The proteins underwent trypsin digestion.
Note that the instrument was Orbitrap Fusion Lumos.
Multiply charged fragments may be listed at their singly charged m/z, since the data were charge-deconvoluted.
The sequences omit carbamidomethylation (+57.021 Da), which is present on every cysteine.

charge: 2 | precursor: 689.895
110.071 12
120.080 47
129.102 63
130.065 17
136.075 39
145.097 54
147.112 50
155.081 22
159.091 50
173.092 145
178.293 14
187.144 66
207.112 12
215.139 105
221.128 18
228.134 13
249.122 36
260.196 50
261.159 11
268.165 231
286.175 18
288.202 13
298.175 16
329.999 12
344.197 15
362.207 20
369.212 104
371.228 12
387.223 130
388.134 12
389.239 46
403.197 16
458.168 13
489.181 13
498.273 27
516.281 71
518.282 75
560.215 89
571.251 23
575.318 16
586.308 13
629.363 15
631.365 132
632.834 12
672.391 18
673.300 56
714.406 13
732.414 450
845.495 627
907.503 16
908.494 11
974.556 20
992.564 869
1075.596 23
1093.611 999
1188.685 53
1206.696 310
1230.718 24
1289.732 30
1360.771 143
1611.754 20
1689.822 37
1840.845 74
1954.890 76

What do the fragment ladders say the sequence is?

With m/z 689.895 and charge 2+, the precursor has a neutral mass of 1377.775 Da.

y ions, from the C-terminus, starting at water plus a proton (19.018):
y1 147.112: +128.094 = K
y2 260.196: +113.084 = L/I
y3 389.239: +129.043 = E
y4 518.282: +129.043 = E
y5 631.365: +113.083 = L/I
y6 732.414: +101.049 = T
y7 845.495: +113.081 = L/I
y8 992.564: +147.069 = F
y9 1093.611: +101.047 = T
y10 1206.696: +113.085 = L/I
Beyond the last y ion, up to the whole peptide (MH+): 172.09 = a mass that would fit A + T

b series | from N-terminus | start H+ (1.007):
b2 173.092: +172.085 = a mass that would fit A + T
b3 286.175: +113.083 = L/I
b4 387.223: +101.048 = T

Reading, N- to C-terminus: <172.085>LTFLTLEELK (unresolved stretches are given as masses). Leu and Ile weigh the same, so both are written L.

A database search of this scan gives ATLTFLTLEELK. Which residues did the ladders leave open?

The gap of 172.085 is AT, calculated 172.085.
Whole peptide: calculated 1377.776 Da, measured 1377.775.

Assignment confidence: 99%
Labelled peaks: 1093.611 (y9+); 992.564 (y8+); 845.495 (y7+); 732.414 (y6+); 1206.696 (y10+); 268.165 (b3-H2O+); 173.092 (b2+); 631.365 (y5+); 387.223 (b4+); 215.139 (internal-TL); 369.212 (b4-H2O+); 518.282 (y4+); 516.281 (b5-H2O+); 187.144 (internal-TL-CO); 129.102 (y1-H2O+); 145.097 (a2+); 1188.685 (y10-H2O+); 260.196 (y2+); 147.112 (y1+); 120.080 (immonium F); 389.239 (y3+); 249.122 (internal-TF); 1289.732 (y11-H2O+); 1075.596 (y9-H2O+); 155.081 (b2-H2O+); 362.207 (internal-LTF); 974.556 (y8-H2O+); 221.128 (internal-TF-CO); 286.175 (b3+); 344.197 (internal-LTF-H2O); 629.363 (b6-H2O+); 714.406 (y6-H2O+); 371.228 (y3-H2O+); 261.159 (internal-FL)